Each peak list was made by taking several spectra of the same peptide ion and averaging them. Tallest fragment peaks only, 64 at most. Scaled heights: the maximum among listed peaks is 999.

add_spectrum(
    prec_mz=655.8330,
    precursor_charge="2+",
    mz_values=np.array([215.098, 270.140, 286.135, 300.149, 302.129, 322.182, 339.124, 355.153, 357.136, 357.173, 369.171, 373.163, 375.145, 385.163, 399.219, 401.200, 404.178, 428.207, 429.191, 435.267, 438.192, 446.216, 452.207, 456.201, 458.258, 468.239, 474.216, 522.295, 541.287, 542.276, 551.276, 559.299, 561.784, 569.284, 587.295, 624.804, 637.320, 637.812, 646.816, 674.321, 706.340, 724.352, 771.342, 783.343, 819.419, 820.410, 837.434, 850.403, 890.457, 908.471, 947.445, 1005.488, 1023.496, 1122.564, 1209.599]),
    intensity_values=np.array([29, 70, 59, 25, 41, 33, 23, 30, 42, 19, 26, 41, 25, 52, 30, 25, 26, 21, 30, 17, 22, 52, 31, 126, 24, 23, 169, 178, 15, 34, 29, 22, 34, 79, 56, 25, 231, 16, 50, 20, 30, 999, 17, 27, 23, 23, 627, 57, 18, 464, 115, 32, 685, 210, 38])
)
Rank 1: TSVDALSDSLFR [0.99]
Chemical formula: C56H91N15O21 | Monoisotopic mass: 1309.6514 Da | Order not fixed by the main ion series: F11-R12
Peak annotations:
- int VD, 215.098
- b3-H2O, 270.140
- int VDA, 286.135
- int DAL, 300.149
- int SVD, 302.129
- y2, 322.182
- int SVDA, 373.163
- b4-H2O, 385.163
- int VDAL, 399.219
- y3, 435.267
- a5, 446.216
- b5-H2O, 456.201
- b5, 474.216
- y4, 522.295
- a6, 559.299
- y10 2+, 561.784
- b6-H2O, 569.284
- b6, 587.295
- y5, 637.320
- precursor-H2O 2+, 646.816
- b7, 674.321
- y6-H2O, 706.340
- y6, 724.352
- b8-H2O, 771.342
- y7-H2O, 819.419
- y7-NH3, 820.410
- y7, 837.434
- y8-H2O, 890.457
- y8, 908.471
- y9-H2O, 1005.488
- y9, 1023.496
- y10, 1122.564
- y11, 1209.599

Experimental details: The sample was sourced from Zea mays. Ion dissociation was performed by CID.